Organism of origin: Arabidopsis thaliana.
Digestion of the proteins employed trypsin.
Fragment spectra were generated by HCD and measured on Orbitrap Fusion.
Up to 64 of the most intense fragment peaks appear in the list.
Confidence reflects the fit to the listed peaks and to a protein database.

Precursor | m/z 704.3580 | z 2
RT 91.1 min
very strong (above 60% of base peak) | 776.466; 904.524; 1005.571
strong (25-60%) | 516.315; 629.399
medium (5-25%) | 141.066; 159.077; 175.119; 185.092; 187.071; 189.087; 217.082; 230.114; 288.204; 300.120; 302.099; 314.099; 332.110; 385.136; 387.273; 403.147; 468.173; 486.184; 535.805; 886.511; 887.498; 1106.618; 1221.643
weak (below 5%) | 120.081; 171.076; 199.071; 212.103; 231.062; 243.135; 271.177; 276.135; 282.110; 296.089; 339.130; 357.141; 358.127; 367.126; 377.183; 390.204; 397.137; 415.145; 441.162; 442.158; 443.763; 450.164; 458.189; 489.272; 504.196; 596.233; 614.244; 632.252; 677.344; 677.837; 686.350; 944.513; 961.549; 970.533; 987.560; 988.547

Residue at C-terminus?
Arginine, R.

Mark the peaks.
175.119 [y1], 288.204 [y2], 387.273 [y3], 516.315 [y4], 629.399 [y5], 776.466 [y6], 904.524 [y7], 1005.571 [y8], 1106.618 [y9], 1221.643 [y10], 187.071 [b2], 302.099 [b3], 403.147 [b4], 504.196 [b5], 632.252 [b6], 271.177 [y2-17], 886.511 [y7-18], 887.498 [y7-17], 443.763 [y7-18^2], 987.560 [y8-18], 988.547 [y8-17], 385.136 [b4-18], 486.184 [b5-18], 614.244 [b6-18], 159.077 [a2], 189.087 [internal DT-28], 199.071 [internal DT-18], 212.103 [internal TQ-18], 217.082 [internal DT], 230.114 [internal TQ], 231.062 [internal DD], 243.135 [internal LE], 276.135 [internal QF], 314.099 [internal DDT-18], 332.110 [internal DDT], 377.183 [internal TQF], 390.204 [internal FLE], 489.272 [internal FLEV], 120.081 [imm(F)]

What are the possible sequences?
ADDTTQFLEVIR
ID confidence: 99%
Runners-up: n/a

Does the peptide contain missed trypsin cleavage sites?
There are none.

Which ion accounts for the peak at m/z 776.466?
The ion y6 gives the peak at m/z 776.466; it corresponds to the last 6 residues (FLEVIR), charge 1+.

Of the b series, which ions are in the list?
b2, b3, b4, b5 and b6.